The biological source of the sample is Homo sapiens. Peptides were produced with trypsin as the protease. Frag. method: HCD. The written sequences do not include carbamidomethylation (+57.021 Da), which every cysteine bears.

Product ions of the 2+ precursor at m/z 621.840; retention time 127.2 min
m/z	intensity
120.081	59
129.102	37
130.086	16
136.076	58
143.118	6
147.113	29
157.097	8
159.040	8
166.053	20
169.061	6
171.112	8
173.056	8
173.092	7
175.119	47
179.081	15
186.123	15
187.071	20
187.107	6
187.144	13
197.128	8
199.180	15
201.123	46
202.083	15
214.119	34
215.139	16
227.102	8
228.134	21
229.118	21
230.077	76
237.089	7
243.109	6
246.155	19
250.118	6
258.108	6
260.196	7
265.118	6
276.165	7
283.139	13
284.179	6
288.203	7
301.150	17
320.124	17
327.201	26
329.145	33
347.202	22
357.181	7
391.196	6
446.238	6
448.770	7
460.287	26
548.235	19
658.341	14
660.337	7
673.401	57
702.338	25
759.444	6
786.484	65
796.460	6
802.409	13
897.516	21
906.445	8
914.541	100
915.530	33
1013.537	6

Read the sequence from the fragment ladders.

The precursor ion (m/z 621.840, charge 2+) has a neutral mass of 1241.665 Da.

y-ion ladder, read starting at the C-terminus, from H2O plus a proton (19.018):
y1 175.119: +156.101 = R
y2 276.165: +101.046 = T
y3 347.202: +71.037 = A
y4 460.287: +113.085 = L/I
y6 673.401: +213.114 = possibly G + R, or N + V (order not shown)
y7 786.484: +113.083 = L/I
y8 914.541: +128.057 = Q
Going from the last y ion to the whole peptide (MH+): 328.13 = residues not identified by this step

Series: b; read from: N-terminus; start: a proton (1.007):
b1 159.040: +158.033 = D with the terminal +43.01
b2 230.077: +71.037 = A
b3 329.145: +99.068 = V

Partial sequence: [Carbamyl]-DAVQL<213.114>LATR. L is written for L/I.

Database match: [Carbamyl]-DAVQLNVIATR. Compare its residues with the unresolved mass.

- NV: calculated 213.111, observed 213.114
Whole peptide: calculated 1241.673 Da, measured 1241.665.

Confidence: 99%
Ion assignments: 159.040: b1, 175.119: y1, 202.083: a2, 230.077: b2, 276.165: y2, 301.150: a3, 327.201: int LNV, 329.145: b3, 347.202: y3, 448.770: y8-H2O++, 460.287: y4, 673.401: y6, 786.484: y7, 897.516: y8-NH3, 914.541: y8